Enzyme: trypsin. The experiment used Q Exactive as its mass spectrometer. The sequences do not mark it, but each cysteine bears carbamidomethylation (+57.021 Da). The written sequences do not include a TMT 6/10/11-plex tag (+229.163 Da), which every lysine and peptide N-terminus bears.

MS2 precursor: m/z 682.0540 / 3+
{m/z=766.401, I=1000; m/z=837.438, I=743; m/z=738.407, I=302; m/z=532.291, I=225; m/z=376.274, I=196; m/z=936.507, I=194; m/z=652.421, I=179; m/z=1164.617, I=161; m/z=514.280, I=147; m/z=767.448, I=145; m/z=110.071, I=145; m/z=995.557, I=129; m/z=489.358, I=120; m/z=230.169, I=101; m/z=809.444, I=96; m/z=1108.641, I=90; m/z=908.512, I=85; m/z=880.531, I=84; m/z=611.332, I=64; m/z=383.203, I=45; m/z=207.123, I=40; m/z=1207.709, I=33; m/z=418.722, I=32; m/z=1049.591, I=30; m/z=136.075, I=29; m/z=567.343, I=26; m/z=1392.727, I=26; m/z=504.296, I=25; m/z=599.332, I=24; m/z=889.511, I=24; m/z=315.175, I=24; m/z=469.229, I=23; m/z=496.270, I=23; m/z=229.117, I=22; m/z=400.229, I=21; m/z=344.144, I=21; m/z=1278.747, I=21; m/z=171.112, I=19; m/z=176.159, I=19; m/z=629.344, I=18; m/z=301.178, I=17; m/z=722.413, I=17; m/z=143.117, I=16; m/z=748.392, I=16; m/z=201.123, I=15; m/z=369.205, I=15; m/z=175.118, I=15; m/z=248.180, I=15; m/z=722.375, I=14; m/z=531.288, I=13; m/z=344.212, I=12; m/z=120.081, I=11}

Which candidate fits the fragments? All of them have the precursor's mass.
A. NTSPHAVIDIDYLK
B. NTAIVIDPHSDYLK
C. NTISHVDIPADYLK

It's A: NTSPHAVIDIDYLK. b and y ions matched: 18 for A, 7 for B and 6 for C.

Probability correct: 0.99
Identified fragments: 110.071 (imm H), 136.075 (imm Y), 143.117 (int(AV-CO)), 171.112 (int(AV)), 201.123 (int(ID-CO)), 229.117 (int(ID)), 230.169 (cleaved tag), 344.144 (int(DID)), 344.212 (b1), 376.274 (y1), 489.358 (y2), 504.296 (a3), 514.280 (b3-H2O), 532.291 (b3), 611.332 (b4-H2O), 629.344 (b4), 652.421 (y3), 738.407 (a5), 748.392 (b5-H2O), 766.401 (b5), 767.448 (y4), 809.444 (a6), 837.438 (b6), 880.531 (y5), 908.512 (a7), 936.507 (b7), 995.557 (y6), 1049.591 (b8), 1108.641 (y7), 1164.617 (b9), 1207.709 (y8), 1278.747 (y9), 1392.727 (b11)